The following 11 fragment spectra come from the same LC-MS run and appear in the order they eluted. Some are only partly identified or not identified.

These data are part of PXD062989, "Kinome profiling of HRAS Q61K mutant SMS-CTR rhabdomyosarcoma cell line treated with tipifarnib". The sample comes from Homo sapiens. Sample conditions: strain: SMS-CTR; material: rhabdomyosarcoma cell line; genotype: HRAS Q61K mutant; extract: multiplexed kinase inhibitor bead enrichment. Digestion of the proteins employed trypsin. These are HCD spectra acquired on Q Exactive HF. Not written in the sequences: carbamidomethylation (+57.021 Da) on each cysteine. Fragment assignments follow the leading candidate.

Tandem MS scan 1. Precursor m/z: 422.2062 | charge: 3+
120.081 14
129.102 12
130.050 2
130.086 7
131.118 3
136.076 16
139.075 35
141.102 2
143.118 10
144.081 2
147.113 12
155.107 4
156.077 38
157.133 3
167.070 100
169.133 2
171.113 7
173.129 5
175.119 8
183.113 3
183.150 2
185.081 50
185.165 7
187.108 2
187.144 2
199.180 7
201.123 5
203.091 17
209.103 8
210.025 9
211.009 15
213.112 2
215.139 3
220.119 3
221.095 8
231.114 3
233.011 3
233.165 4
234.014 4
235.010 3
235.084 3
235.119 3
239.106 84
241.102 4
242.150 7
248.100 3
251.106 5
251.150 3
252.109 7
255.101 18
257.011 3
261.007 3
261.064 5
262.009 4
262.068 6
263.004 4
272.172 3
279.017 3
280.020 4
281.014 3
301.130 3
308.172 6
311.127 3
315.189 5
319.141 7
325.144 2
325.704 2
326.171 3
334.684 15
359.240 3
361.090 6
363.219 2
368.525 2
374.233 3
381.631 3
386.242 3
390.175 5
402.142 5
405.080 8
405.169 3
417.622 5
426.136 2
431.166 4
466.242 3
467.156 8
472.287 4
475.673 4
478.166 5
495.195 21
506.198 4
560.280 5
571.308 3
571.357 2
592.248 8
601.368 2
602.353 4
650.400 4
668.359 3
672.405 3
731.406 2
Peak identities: Y immonium at 136.076; y1 at 156.077; b2-NH3 at 235.084; b4++ at 248.100; b2 at 252.109; y2-H2O at 301.130; y2 at 319.141; y3 at 390.175; b4-NH3 at 478.166; b4 at 495.195; y5 at 560.280; b5 at 592.248
Proposed peptide: NHQDPLAVAYH (0.80)

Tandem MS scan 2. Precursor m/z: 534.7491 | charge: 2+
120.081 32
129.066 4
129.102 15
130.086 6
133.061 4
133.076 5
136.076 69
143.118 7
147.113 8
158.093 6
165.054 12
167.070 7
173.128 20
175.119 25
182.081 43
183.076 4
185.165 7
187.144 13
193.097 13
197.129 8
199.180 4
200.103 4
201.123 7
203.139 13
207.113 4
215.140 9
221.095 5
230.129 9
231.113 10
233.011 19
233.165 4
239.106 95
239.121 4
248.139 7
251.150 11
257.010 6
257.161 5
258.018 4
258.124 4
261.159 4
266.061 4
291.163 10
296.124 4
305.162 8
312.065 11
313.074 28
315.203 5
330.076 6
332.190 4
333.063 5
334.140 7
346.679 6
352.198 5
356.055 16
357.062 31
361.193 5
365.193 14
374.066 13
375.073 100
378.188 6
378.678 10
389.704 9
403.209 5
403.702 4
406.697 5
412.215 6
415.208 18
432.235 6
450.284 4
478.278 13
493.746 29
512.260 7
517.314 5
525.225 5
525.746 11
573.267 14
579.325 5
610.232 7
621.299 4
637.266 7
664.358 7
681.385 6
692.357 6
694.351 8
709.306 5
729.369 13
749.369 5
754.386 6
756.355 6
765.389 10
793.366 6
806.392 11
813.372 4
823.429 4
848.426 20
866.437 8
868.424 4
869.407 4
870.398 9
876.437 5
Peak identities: F immonium at 120.081; Y immonium at 136.076; y1 at 182.081; y2 at 239.106; a2 at 248.139; b2-H2O at 258.124; y3 at 296.124; b5-NH3++ at 305.162; b6-H2O++ at 378.188; b6-NH3++ at 378.678; b7-H2O++ at 406.697; b3-NH3 at 415.208; b3 at 432.235; b4-NH3 at 512.260; precursor-H2O++ at 525.746; y6-CH4SO at 573.267; y6 at 637.266; y7-CH4SO at 729.369; b6-NH3 at 756.355; y7 at 793.366; b7-NH3 at 813.372; b8-H2O at 869.407; b8-NH3 at 870.398; y8-CH4SO at 876.437
Proposed peptide: QFRPPM[Oxidation]GGY (0.99)
Bonds covered: 5 of 8
Stretches of unproven order: Q1-F2, P4-M6

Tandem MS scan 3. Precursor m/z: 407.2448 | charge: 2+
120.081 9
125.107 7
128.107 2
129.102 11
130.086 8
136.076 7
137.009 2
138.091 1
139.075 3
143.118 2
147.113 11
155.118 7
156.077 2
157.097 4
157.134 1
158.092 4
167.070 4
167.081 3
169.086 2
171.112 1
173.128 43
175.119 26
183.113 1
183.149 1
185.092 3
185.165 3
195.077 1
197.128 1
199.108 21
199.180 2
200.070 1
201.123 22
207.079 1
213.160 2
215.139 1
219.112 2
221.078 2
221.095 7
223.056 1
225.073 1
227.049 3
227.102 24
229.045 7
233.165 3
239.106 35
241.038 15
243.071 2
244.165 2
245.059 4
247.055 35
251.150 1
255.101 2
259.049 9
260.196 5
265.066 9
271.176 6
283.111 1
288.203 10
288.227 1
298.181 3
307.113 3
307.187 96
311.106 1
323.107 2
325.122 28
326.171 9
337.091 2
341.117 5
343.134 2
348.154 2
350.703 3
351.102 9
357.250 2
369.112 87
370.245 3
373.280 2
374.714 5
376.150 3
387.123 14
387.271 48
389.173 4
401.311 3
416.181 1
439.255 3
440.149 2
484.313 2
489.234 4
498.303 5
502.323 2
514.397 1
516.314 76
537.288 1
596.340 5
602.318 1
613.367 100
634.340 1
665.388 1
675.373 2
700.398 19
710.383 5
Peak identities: int SP-CO at 157.097; y1-NH3 at 158.092; int SP-H2O at 167.081; a2 at 173.128; y1 at 175.119; b2-H2O at 183.113; int SP at 185.092; int VL-CO at 185.165; int PE-CO at 199.108; b2 at 201.123; int VL at 213.160; int PE at 227.102; y2-NH3 at 271.176; y2 at 288.203; y5++ at 307.187; int PEV at 326.171; y6++ at 350.703; y3-NH3 at 370.245; y3 at 387.271; int PEVL at 439.255; y4-H2O at 498.303; y4 at 516.314; y5-NH3 at 596.340; y5 at 613.367; y6 at 700.398
Proposed peptide: LSPEVLR (0.99)
Bonds covered: 6 of 6
Stretches of unproven order: none

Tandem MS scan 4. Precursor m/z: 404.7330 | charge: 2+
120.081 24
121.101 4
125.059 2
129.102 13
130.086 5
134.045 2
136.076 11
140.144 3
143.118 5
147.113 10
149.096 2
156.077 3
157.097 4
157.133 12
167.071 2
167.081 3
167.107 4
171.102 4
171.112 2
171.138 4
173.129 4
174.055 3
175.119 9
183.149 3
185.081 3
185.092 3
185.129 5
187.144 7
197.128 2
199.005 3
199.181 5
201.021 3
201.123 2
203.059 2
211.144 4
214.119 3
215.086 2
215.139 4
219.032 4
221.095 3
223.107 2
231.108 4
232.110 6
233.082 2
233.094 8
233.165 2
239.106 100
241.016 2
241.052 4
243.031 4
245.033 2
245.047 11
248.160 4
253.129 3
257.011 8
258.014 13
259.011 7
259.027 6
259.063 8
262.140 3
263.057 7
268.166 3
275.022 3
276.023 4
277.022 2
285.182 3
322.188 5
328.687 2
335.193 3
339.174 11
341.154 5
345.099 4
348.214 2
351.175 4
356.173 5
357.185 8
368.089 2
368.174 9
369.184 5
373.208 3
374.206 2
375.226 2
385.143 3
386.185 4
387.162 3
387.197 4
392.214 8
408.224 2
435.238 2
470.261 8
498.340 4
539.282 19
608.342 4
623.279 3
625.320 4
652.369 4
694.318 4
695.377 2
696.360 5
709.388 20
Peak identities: F immonium at 120.081; a2 at 129.102; y1-NH3 at 130.086; y1 at 147.113; b2 at 157.097; y2 at 248.160; y3 at 335.193; y4-H2O at 374.206; y4 at 392.214; y5 at 539.282; y6 at 652.369; y7 at 709.388
Proposed peptide: VGIFGSTK (0.99)
Bonds covered: 7 of 7
Stretches of unproven order: none

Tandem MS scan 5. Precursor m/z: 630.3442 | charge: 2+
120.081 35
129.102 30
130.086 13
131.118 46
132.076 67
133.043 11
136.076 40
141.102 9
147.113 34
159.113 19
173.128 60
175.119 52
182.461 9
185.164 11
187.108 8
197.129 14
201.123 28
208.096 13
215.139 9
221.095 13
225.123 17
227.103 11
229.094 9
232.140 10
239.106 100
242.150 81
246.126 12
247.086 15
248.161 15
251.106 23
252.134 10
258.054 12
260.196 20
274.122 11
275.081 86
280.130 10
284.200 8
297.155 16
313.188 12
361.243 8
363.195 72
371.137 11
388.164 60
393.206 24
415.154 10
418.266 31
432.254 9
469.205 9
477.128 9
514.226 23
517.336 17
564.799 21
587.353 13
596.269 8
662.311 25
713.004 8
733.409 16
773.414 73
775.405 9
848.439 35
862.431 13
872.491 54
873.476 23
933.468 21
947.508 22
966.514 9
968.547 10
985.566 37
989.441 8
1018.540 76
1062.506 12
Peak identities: y1-H2O at 129.102; y1-NH3 at 130.086; y1 at 147.113; b2-NH3 at 225.123; b2 at 242.150; y2 at 248.161; b3 at 313.188; y3 at 361.243; y4 at 418.266; y5 at 517.336; y11-H2O++ at 564.799; y7 at 733.409; y8 at 848.439; y9 at 947.508; y10 at 1018.540
Proposed peptide: IQAVDSEVGLTK (0.99)
Bonds covered: 9 of 11
Stretches of unproven order: I1-Q2, S6-E7

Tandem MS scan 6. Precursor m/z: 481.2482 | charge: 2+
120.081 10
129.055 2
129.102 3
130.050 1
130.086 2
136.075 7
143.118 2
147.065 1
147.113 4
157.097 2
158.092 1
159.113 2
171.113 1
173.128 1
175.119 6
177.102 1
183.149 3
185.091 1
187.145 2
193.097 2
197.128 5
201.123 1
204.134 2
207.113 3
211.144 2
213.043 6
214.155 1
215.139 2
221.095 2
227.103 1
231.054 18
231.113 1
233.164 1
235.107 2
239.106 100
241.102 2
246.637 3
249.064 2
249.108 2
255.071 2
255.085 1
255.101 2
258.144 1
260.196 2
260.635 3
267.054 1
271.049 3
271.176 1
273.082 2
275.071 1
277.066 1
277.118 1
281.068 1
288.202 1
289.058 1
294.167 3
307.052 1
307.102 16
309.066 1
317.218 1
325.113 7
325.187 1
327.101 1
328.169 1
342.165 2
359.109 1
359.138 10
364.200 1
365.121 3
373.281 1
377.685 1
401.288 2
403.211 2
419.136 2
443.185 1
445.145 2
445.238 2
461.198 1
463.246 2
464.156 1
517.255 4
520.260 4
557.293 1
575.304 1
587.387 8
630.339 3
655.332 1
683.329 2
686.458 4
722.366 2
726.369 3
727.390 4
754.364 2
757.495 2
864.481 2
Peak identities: F immonium at 120.081; y1-NH3 at 158.092; y1 at 175.119; a2 at 207.113; b2 at 235.107; y6++ at 364.200; y3 at 403.211; y4 at 517.255; y5 at 630.339; y6 at 727.390
Proposed peptide: FSPLNPMR (0.75)

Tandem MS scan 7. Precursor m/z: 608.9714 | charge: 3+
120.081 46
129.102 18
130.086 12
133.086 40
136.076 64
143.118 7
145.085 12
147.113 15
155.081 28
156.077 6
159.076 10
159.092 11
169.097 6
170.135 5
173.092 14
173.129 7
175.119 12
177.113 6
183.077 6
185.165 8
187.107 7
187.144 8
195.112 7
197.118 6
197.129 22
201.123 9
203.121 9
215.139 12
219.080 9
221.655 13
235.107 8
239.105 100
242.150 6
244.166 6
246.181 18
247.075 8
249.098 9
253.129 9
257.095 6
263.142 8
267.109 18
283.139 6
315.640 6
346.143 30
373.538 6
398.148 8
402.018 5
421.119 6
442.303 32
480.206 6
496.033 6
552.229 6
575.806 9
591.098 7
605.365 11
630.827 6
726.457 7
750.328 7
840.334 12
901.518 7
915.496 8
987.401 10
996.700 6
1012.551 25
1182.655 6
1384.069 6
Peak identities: F immonium at 120.081; y1-H2O at 129.102; y1-NH3 at 130.086; Y immonium at 136.076; y1 at 147.113; y3++ at 173.129; y4++ at 221.655; y2 at 246.181; y4 at 442.303; y5 at 605.365; y10-H2O++ at 630.827; y7 at 915.496; y8 at 1012.551
Proposed peptide: AKEAM[Oxidation]EHPYFYPVVK (0.99)
Bonds covered: 7 of 14
Stretches of unproven order: A1-H7, Y9-F10

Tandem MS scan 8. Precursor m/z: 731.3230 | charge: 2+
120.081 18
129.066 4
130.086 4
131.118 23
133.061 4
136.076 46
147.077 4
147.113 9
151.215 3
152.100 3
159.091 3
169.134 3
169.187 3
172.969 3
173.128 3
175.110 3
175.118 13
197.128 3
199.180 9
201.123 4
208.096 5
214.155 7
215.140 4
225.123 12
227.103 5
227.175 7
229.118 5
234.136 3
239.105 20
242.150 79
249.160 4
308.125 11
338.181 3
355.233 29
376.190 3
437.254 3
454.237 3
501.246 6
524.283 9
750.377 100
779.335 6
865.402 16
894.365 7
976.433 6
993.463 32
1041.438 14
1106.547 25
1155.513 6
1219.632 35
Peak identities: F immonium at 120.081; Y immonium at 136.076; y1 at 175.118; b3 at 308.125; y2 at 338.181; y3 at 501.246; y5 at 779.335; y6 at 894.365; y7 at 1041.438
Proposed peptide: SGYIFDYDYYR (0.90)
Bonds covered: 7 of 10
Stretches of unproven order: S1-Y3, Y7-D8

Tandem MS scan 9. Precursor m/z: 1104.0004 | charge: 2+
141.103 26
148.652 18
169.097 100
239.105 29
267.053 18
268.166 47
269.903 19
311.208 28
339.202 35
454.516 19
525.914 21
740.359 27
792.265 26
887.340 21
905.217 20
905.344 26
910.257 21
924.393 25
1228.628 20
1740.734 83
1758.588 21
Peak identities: a2 at 141.103; b2 at 169.097; b3 at 268.166; a4 at 311.208; b4 at 339.202; y6 at 740.359; y14 at 1740.734
Proposed peptide: PAVAQPDDTFYFDTEFTSR (0.90)
Bonds covered: 5 of 18
Stretches of unproven order: P1-A2, P6-D13, T14-R19

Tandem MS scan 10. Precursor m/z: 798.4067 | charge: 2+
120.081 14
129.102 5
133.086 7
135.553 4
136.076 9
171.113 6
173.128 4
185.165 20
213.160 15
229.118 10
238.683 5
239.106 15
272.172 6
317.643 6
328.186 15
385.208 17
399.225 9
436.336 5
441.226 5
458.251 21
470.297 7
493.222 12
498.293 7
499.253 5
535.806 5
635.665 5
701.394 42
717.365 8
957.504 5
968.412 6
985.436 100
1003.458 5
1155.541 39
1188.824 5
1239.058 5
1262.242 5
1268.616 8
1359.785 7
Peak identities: int IG at 171.113; int VI-CO at 185.165; int VI at 213.160; b2 at 229.118; y2 at 272.172; b3 at 328.186; int DVIG at 385.208; y3-NH3 at 441.226; y3 at 458.251; a5 at 470.297; y8++ at 493.222; b5 at 498.293; y8-NH3 at 968.412; y8 at 985.436; y10 at 1155.541; y11 at 1268.616
Proposed peptide: LDVIGLPGEEDWPR (0.99)
Bonds covered: 7 of 13
Stretches of unproven order: L1-D2, P7-D11, P13-R14

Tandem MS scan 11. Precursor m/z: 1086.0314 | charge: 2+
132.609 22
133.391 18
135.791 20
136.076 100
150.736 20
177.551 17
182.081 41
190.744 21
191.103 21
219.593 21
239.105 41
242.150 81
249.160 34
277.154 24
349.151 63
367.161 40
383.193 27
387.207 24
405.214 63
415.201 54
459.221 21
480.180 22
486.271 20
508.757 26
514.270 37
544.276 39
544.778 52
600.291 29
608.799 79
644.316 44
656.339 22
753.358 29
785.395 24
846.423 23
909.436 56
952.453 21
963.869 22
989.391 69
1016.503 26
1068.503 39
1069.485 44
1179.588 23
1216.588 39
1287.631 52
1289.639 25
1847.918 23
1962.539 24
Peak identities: Y immonium at 136.076; y1 at 182.081; y2 at 239.105; y3-H2O at 349.151; y3 at 367.161; a4 at 387.207; int LQY at 405.214; b4 at 415.201; a5 at 486.271; b5 at 514.270; b10 at 1016.503; b12 at 1216.588; b13 at 1287.631
Proposed peptide: VPSMVSTSLNAEALQYLQGY (0.90)
Bonds covered: 8 of 19
Stretches of unproven order: V1-M4, S6-N10, A11-E12, L14-L17